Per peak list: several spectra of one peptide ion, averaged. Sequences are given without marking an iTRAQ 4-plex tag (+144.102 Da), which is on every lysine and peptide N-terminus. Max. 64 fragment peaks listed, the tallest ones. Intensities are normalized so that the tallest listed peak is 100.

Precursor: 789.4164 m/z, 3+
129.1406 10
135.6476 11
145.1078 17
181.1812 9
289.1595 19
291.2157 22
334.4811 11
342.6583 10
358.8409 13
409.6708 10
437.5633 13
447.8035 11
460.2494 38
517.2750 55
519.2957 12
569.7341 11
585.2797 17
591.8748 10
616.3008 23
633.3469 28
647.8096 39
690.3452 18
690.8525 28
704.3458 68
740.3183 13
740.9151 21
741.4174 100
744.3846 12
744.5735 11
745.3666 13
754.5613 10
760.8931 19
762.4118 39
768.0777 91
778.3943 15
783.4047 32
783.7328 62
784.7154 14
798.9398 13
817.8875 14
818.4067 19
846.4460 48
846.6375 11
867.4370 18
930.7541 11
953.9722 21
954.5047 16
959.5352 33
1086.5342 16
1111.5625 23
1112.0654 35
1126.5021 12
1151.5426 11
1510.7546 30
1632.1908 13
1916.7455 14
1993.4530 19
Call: TVDGKEDM(+15.99)NILNVNNNK
Reliability: 99%
Formula: C90[13C]9H168N27[15N]3O34S
Intensity explained: 48%
Cleavages seen: 9 of 16
Residues whose order the peaks leave open: T1-D3, K5-N9
Peak annotations:
  145.1078 whole tag
  291.2157 y1
  460.2494 b3
  517.2750 b4
  519.2957 y3
  616.3008 y4-NH3
  633.3469 y4
  647.8096 b9^2
  704.3458 b10^2
  760.8931 b11^2
  768.0777 parent-CH4SO^3
  783.4047 parent-H2O^3
  783.7328 parent-NH3^3
  817.8875 b12^2
  846.4460 y6
  867.4370 b13^2
  953.9722 y14^2
  959.5352 y7

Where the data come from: The sample material stems from Plasmodium falciparum. Fragmentation technique: HCD.